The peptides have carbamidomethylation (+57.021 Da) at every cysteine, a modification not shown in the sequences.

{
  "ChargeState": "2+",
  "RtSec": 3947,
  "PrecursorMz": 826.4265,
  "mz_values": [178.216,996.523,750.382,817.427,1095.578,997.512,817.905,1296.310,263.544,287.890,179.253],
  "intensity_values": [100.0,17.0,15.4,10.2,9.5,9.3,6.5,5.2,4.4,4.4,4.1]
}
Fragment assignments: 750.38 y6 | 817.43 p-H2O(2+) | 817.91 p-NH3(2+) | 996.52 y8 | 1095.58 y9
Putative peptide: QDK[GG]AVFVPDIYSR
Posterior probability: 0.90
Other candidates: none
Molecular formula: C74H114N20O23; Error: +1.1 ppm; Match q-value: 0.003; Neutral mass: 1650.838 Da

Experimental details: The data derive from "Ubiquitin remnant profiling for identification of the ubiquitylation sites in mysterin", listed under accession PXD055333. Sample from Homo sapiens. Digest: trypsin. Mass spectrometer: Orbitrap Fusion Lumos. Fragmentation method: HCD.